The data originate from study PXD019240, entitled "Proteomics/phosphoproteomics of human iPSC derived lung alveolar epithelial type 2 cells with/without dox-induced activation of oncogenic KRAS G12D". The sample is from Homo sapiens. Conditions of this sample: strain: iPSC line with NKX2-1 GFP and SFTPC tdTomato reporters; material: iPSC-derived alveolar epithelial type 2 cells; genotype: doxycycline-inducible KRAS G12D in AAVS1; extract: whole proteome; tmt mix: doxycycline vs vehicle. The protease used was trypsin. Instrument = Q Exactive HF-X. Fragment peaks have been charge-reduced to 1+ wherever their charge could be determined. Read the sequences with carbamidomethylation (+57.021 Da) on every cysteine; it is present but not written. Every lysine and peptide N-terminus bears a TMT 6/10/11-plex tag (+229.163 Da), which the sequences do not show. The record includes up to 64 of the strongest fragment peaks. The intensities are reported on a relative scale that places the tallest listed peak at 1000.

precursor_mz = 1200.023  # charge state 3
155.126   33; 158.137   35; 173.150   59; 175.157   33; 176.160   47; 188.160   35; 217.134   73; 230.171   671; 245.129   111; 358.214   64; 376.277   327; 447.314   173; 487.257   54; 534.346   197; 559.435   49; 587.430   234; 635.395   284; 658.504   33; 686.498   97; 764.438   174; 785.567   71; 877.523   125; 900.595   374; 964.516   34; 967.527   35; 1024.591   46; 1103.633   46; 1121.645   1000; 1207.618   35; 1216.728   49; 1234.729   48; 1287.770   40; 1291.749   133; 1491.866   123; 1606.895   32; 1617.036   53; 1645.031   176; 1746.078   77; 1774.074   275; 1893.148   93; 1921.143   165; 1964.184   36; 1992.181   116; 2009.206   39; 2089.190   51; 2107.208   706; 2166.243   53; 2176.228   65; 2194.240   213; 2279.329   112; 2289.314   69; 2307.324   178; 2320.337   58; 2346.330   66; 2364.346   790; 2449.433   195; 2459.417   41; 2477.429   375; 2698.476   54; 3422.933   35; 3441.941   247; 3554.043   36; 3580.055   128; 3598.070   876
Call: KVVDNTTAKEFADSLGIPFLETSAK
Confidence: 99%
Molecular formula: C152[13C]16H273N33[15N]4O48
Calculated monoisotopic mass: 3597.0477 Da
Measured neutral mass: 3597.047 Da
Order not shown by the fragments: N5-T7
Annotated peaks: internal PF-CO (217.134), intact tag (230.171), internal PF (245.129), internal IPF (358.214), y1 (376.277), y2 (447.314), internal PFLE (487.257), y3 (534.346), a1 (559.435), b1 (587.430), y4 (635.395), a2 (658.504), b2 (686.498), y5 (764.438), b3 (785.567), y6 (877.523), b4 (900.595), y7 (1024.591), y8-H2O (1103.633), y8 (1121.645), b7 (1216.728), y9 (1234.729), b8 (1287.770), y10 (1291.749), y12 (1491.866), y13 (1606.895), a9 (1617.036), b9 (1645.031), a10 (1746.078), b10 (1774.074), a11 (1893.148), b11 (1921.143), a12 (1964.184), b12 (1992.181), b13-H2O (2089.190), b13 (2107.208), a14 (2166.243), b14-H2O (2176.228), b14 (2194.240), a15 (2279.329), b15-H2O (2289.314), b15 (2307.324), b16-H2O (2346.330), b16 (2364.346), a17 (2449.433), b17-H2O (2459.417), b17 (2477.429), y21 (2698.476), p (3598.070)